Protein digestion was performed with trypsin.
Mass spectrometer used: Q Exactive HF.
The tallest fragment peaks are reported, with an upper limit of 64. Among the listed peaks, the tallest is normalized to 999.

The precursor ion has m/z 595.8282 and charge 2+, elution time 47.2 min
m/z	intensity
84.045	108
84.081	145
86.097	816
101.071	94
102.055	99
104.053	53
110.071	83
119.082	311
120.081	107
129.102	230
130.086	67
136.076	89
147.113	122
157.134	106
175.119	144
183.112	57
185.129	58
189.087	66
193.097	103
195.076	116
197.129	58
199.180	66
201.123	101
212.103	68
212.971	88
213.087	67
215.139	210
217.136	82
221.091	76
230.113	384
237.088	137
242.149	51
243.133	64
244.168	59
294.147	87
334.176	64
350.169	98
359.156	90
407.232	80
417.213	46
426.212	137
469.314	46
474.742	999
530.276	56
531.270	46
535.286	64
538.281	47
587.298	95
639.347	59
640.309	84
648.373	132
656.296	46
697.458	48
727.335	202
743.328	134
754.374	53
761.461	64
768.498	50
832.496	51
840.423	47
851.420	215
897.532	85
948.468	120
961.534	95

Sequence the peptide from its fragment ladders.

The 2+ precursor ion, m/z 595.8282, has neutral mass 1189.642 Da.

In the y series, reading runs from the C-terminus and begins at water plus a proton (19.018):
y1 147.113: +128.095 = K
y2 294.147: +147.034 = M(+15.99)
y3 407.232: +113.085 = L/I
y4 535.286: +128.054 = Q
y5 648.373: +113.087 = L/I
y6 761.461: +113.088 = L/I
y7 832.496: +71.035 = A
y8 961.534: +129.038 = E
Final y -> MH+: 229.12 = possibly Q + T

b ions read from the N-terminal end; the starting point is a proton (1.007):
b2 230.113: +229.106 = possibly Q + T
b3 359.156: +129.043 = E

From these steps alone: <229.106>EALLQLM(ox)K. Any L could be I.

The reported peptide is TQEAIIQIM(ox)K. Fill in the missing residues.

229.106: TQ, 229.106 by calculation
Whole peptide: calculated 1189.638 Da, measured 1189.642.

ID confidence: 0.99
Ions assigned:
m/z 84.045: imm E-H2O
m/z 84.081: imm K-NH3
m/z 86.097: imm L/I
m/z 101.071: imm Q
m/z 102.055: imm E
m/z 104.053: imm M
m/z 129.102: y1-H2O
m/z 130.086: y1-NH3
m/z 147.113: y1
m/z 212.103: b2-H2O
m/z 213.087: b2-NH3
m/z 230.113: b2
m/z 294.147: y2
m/z 359.156: b3
m/z 407.232: y3
m/z 535.286: y4
m/z 648.373: y5
m/z 697.458: y6-CH4SO
m/z 761.461: y6
m/z 768.498: y7-CH4SO
m/z 832.496: y7
m/z 961.534: y8